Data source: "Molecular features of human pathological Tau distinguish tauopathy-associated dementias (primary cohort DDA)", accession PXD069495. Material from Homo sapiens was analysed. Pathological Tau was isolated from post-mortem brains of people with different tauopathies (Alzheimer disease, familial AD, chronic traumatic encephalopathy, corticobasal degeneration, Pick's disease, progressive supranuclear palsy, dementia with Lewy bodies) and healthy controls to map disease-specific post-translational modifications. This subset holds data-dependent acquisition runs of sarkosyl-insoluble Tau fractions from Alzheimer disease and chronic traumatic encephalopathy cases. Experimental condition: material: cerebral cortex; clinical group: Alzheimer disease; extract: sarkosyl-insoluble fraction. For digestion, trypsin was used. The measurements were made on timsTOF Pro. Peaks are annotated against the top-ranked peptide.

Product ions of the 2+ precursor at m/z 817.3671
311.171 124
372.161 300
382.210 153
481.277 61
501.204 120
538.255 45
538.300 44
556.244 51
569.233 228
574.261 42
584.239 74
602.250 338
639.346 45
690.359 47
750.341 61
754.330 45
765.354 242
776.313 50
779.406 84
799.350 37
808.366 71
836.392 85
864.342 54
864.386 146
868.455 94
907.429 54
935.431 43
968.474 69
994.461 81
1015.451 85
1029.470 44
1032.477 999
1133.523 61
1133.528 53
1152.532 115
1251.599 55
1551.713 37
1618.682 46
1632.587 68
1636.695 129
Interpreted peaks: 372.161 -> b3; 501.204 -> b4; 538.255 -> b5-CH4SO; 584.239 -> b5-H2O; 602.250 -> b5; 750.341 -> y6; 808.366 -> precursor-H2O²⁺; 864.386 -> y7; 935.431 -> y8; 968.474 -> y9-CH4SO; 1015.451 -> y9-NH3; 1032.477 -> y9; 1133.523 -> y10
Call: [Gln->pyro-Glu]-QLM[Oxidation]ETPANEM[Oxidation]TPTR
Certainty: highly likely, 90%
Modifications: cyclisation to pyroglutamate on the N-terminus, oxidation on M3 and oxidation on M10
Chemical formula: C66H108N18O26S2
Monoisotopic mass: 1632.7124 Da
Precursor mass error: +4.5 ppm
Bond coverage: 6 of 13
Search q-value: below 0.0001
Protein: Cytosol aminopeptidase (LAP3, P28838)
Location: 201-214
Order not fixed by the main ion series: Q1-M3, E9-R14